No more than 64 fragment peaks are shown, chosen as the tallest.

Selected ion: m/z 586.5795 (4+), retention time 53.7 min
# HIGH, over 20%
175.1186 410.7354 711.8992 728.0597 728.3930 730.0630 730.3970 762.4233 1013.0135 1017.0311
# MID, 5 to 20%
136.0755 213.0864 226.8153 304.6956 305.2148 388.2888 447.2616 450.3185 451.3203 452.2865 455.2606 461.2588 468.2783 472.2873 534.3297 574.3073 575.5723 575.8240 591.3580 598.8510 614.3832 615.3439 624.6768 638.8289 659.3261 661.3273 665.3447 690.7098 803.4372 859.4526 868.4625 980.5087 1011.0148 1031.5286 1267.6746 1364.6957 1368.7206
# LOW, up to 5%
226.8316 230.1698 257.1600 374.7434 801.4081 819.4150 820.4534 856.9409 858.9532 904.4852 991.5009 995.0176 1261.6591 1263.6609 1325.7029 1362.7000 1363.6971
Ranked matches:
1) [TMTpro]-FRPDTPEEYK[TMTpro]PTVR (near certain, 99%)
Modifications: a TMTpro tag on the N-terminus and a TMTpro tag on K10; Formula: C94[13C]14H169N23[15N]4O30; Theoretical neutral mass: 2342.2880 Da; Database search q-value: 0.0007; Neutral mass: 2342.289 Da
Explained peaks: 410.7354 b4++; 762.4233 y10++; 711.8992 y9++; 175.1186 y1; 472.2873 y4; 624.6768 b10+++; 591.3580 b2-NH3; 638.8289 b8++; 304.6956 b2++; 598.8510 y7++; 455.2606 y4-NH3; 868.4625 y12++; 534.3297 y6++; 461.2588 b5++; 136.0755 Y immonium; 574.3073 b7++; 690.7098 b12+++; 859.4526 y12-H2O++; 305.2148 intact tag; 803.4372 b4-NH3; 452.2865 b1; 904.4852 b5-NH3; 257.1600 y2-NH3

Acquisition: Protease: trypsin. Acquisition was done on Orbitrap Fusion Lumos.